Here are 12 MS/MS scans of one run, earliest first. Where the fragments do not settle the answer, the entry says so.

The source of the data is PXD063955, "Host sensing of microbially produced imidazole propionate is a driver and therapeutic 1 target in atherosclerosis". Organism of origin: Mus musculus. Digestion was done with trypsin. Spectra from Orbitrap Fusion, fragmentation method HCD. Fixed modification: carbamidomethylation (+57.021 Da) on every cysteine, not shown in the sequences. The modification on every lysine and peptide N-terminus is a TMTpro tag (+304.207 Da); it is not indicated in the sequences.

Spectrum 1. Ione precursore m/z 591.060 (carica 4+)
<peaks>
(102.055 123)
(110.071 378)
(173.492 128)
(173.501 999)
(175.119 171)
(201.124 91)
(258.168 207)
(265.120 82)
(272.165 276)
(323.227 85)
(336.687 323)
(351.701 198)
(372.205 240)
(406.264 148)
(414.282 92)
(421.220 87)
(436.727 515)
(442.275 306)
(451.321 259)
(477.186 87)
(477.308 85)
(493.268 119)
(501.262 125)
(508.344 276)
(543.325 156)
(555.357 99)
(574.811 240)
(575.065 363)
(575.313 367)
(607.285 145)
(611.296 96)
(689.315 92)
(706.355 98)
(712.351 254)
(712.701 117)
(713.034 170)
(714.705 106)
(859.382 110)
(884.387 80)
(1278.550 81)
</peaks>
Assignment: none found
Observed mass: 2360.211 Da

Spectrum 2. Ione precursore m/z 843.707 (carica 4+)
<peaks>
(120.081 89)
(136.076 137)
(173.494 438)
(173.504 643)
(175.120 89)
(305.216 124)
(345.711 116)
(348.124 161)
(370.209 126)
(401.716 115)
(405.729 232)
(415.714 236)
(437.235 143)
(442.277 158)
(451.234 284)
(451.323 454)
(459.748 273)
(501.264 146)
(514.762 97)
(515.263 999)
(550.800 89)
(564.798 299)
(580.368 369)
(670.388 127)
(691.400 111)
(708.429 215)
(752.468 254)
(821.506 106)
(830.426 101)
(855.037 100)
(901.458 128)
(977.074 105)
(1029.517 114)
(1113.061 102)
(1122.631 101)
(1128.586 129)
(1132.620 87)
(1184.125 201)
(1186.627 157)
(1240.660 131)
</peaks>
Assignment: HIDCAQVYQN(+0.98)EKEVGVALQEK - 0.85; else HIDCAQVYQ(+0.98)NEKEVGVALQEK - 0.10
The site of the modification is ambiguous.
Mods: deamidation on N10
Observed mass: 3370.799 Da
Fragment annotation, taking the likeliest candidate:
136.08 → imm(Y)
305.22 → cleaved tag
345.71 → y3-H2O++
415.71 → b4++
442.28 → b1
451.23 → b5++
451.32 → y1
515.26 → b6++
564.80 → b7++
580.37 → y2
670.39 → b3
691.40 → y3-NH3
708.43 → y3
821.51 → y4
830.43 → b4
855.04 → y10++
901.46 → b5
977.07 → y12++
1029.52 → b6
1113.06 → b13++
1122.63 → y14++
1128.59 → b7
1240.66 → b16++

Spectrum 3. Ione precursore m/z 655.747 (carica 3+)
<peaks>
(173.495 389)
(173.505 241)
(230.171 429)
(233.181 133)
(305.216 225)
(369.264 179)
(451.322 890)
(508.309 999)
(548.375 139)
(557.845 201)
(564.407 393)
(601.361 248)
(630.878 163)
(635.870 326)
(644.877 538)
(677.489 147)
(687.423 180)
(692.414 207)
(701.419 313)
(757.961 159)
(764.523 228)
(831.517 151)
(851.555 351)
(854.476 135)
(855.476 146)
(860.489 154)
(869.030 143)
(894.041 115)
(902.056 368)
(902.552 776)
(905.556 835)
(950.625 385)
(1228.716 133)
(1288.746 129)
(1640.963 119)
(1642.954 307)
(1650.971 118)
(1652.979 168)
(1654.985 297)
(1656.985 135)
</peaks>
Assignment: KYDVSVTLK - 0.99
Mods: only the fixed ones
Observed mass: 1964.219 Da
Fragment annotation:
305.22 → cleaved tag
369.26 → b1++
451.32 → y1
508.31 → b3++
557.85 → b4++
564.41 → y2
601.36 → b5++
692.41 → b7-H2O++
701.42 → b7++
757.96 → b8++
764.52 → y4
851.56 → y5
950.63 → y6
1228.72 → y8

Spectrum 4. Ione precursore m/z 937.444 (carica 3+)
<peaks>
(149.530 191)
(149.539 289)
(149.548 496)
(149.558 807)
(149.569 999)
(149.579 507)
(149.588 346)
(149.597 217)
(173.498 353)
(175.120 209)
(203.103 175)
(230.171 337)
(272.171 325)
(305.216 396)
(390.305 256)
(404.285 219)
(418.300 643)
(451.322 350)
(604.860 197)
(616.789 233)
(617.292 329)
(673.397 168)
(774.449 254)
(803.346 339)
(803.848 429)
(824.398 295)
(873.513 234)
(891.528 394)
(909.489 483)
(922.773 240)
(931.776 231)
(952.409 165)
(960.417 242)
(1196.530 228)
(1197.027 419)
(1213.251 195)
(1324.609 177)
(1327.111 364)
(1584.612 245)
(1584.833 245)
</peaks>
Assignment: IWSTVPTDEEDEMEEATNRPR isolated at M+1 - 0.20; else IWSTVPTDEEDEMEEATN(+0.98)RPR - 0.15
Deamidation and a 13C precursor both add about 1 Da.
Observed mass: 2809.310 Da (M+1 peak)
Fragment annotation, taking the likeliest candidate:
175.12 → y1
272.17 → y2
305.22 → cleaved tag
390.31 → a1
418.30 → b1
616.79 → y10++
617.29 → y10++ isotope
673.40 → b3-H2O
774.45 → b4-H2O
803.35 → y13++
803.85 → y13++ isotope
873.51 → b5-H2O
891.53 → b5
1196.53 → y20++
1197.03 → y20++ isotope

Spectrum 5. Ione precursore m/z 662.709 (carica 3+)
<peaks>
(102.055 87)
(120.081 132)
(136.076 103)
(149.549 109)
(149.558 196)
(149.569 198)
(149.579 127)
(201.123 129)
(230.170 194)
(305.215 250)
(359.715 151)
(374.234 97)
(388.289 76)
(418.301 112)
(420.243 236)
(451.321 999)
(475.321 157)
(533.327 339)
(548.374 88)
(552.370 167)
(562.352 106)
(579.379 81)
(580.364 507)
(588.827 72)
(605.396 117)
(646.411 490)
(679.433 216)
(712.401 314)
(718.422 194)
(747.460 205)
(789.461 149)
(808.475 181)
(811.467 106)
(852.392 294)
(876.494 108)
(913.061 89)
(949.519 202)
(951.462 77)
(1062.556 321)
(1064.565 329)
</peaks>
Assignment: AVWGASGELVCTK - 0.99
Mods: only the fixed ones
Observed mass: 1985.105 Da
Fragment annotation:
102.06 → imm(E)
305.22 → cleaved tag
451.32 → y1
475.32 → b2
552.37 → y2
712.40 → y3
718.42 → b4
789.46 → b5
811.47 → y4
876.49 → b6
1062.56 → b8

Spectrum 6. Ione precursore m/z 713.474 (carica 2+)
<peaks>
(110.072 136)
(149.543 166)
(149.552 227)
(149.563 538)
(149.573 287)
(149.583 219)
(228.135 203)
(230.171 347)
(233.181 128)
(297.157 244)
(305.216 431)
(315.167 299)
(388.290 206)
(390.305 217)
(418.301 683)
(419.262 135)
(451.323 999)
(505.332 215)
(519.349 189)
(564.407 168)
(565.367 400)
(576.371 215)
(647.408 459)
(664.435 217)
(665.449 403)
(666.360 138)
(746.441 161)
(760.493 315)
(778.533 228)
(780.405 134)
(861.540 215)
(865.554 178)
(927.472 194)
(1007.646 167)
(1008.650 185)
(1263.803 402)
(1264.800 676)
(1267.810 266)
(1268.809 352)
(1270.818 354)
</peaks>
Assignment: LSAAITLK isolated at M+1 - 0.99
Mods: only the fixed ones
Observed mass: 1424.933 Da (M+1 peak)
Fragment annotation:
305.22 → cleaved tag
390.31 → a1
418.30 → b1
451.32 → y1
505.33 → b2
564.41 → y2
576.37 → b3
647.41 → b4
665.45 → y3
760.49 → b5
778.53 → y4
861.54 → b6
1007.65 → y7
1008.65 → y7 isotope

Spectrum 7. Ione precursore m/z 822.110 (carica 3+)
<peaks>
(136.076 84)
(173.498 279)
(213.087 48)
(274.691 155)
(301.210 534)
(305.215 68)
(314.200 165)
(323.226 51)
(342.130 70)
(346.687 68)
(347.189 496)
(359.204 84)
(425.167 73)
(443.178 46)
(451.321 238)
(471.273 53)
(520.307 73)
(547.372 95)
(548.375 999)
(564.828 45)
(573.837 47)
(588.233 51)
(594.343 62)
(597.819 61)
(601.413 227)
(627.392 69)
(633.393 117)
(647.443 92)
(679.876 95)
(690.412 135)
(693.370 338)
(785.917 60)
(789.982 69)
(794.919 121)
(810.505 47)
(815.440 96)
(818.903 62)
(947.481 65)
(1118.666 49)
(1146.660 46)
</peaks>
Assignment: SQLGPTANLSLEMGTGQLPSR isolated at M+3 - 0.70
Observed mass: 2463.308 Da (M+3 peak)
Fragment annotation:
305.22 → cleaved tag
359.20 → y3
520.31 → b2
633.39 → b3
690.41 → b4
815.44 → y8

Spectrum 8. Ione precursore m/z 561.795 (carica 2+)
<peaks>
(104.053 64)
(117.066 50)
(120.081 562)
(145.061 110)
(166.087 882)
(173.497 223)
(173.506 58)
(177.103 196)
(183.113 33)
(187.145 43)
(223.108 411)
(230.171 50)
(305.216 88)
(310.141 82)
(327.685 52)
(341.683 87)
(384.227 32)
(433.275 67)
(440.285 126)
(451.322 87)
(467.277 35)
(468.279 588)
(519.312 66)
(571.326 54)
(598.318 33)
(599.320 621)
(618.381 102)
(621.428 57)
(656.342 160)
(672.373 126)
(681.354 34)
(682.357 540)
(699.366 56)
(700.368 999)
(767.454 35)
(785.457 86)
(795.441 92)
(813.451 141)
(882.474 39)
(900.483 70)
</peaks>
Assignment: YMTISGF - 0.99
Mods: only the fixed ones
Observed mass: 1121.575 Da
Fragment annotation:
104.05 → imm(M)
117.07 → int. SG-CO
120.08 → imm(F)
145.06 → int. SG
166.09 → y1
223.11 → y2
305.22 → cleaved tag
310.14 → y3
440.29 → a1
468.28 → b1
571.33 → a2
599.32 → b2
672.37 → a3
682.36 → b3-H2O
700.37 → b3
785.46 → a4
795.44 → b4-H2O
813.45 → b4
882.47 → b5-H2O
900.48 → b5

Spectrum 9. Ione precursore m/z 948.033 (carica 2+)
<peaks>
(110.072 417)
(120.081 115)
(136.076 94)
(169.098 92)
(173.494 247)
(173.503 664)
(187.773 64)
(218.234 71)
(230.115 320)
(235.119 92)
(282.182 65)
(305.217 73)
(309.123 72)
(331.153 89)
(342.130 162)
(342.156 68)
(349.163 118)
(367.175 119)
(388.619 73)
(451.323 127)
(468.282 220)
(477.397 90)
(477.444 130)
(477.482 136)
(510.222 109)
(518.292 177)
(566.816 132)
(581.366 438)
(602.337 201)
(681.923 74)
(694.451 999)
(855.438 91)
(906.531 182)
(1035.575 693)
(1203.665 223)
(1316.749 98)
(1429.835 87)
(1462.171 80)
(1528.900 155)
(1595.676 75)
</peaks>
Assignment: YILPDEPAIIVHPN - 0.99
Mods: only the fixed ones
Observed mass: 1894.051 Da
Fragment annotation:
110.07 → imm(H)
136.08 → imm(Y)
169.10 → int. PA
230.12 → y2
235.12 → int. HP
282.18 → int. PAI
305.22 → cleaved tag
342.13 → int. PDE
349.16 → y3-H2O
367.18 → y3
468.28 → b1
510.22 → int. PDEPA
581.37 → b2
694.45 → b3
906.53 → b5
1035.58 → b6
1203.67 → b8
1316.75 → b9
1429.84 → b10
1528.90 → b11

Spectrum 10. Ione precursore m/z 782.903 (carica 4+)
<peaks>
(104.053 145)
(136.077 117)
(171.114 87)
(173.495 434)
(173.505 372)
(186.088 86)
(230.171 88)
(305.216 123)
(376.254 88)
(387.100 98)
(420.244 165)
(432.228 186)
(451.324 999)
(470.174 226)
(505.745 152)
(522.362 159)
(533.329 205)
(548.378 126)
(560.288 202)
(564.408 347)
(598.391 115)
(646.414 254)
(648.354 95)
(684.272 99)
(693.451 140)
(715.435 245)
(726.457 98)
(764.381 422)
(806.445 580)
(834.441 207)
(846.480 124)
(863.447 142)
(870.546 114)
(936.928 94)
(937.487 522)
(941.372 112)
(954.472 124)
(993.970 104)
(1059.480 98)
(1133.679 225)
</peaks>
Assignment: DILCMPPCDVDSTSVPTLEELK isolated at M+1 - 0.90
Mods: only the fixed ones
Observed mass: 3127.583 Da (M+1 peak)
Fragment annotation:
104.05 → imm(M)
305.22 → cleaved tag
420.24 → b1
451.32 → y1
470.17 → int. PPCD
533.33 → b2
564.41 → y2
646.41 → b3
684.27 → int. PPCDVD
693.45 → y3
806.45 → b4
937.49 → b5
1133.68 → y7

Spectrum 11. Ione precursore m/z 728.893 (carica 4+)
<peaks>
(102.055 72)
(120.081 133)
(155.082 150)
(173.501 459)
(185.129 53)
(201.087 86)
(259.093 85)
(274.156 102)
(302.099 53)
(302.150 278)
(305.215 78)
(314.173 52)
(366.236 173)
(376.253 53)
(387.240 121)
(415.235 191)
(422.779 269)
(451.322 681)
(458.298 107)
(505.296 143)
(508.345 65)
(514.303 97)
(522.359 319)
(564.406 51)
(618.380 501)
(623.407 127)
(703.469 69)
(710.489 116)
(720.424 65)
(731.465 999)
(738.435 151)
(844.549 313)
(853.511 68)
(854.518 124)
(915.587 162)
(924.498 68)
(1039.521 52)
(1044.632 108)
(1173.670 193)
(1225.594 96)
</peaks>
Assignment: AELLLAEEPGFLVGEDGEDTAK isolated at M+1 - 0.99
Mods: only the fixed ones
Observed mass: 2911.543 Da (M+1 peak)
Fragment annotation:
102.06 → imm(E)
120.08 → imm(F)
155.08 → int. PG
185.13 → int. LA
201.09 → int. AE
259.09 → int. EE
302.10 → int. GED
302.15 → int. PGF
305.22 → cleaved tag
314.17 → int. LAE
376.25 → b1
415.24 → int. PGFL
451.32 → y1
505.30 → b2
514.30 → int. PGFLV
522.36 → y2
618.38 → b3
623.41 → y3
703.47 → a4
720.42 → y4-H2O
731.47 → b4
738.44 → y4
844.55 → b5
915.59 → b6
924.50 → y6
1039.52 → y7
1044.63 → b7
1173.67 → b8
1225.59 → y9

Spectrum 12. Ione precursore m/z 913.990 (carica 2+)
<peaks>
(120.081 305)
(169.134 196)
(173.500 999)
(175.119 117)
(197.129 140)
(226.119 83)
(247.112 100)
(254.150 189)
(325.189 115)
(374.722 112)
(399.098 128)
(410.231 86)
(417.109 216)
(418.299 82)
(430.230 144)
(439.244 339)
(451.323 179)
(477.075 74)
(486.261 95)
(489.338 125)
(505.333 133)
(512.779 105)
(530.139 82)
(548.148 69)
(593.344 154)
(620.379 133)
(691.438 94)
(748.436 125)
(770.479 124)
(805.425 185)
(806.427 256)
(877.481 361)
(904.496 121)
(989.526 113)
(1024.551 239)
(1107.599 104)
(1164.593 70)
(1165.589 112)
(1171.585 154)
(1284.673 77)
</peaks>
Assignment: LAMQEFM(+15.99)ILPVGAS - 0.99
Mods: oxidation on M7
Observed mass: 1825.965 Da
Fragment annotation:
120.08 → imm(F)
254.15 → int. PVG
325.19 → int. PVGA
418.30 → b1
430.23 → y5
489.34 → b2
620.38 → b3
748.44 → b4
877.48 → b5
1024.55 → b6
1171.59 → b7
1284.67 → b8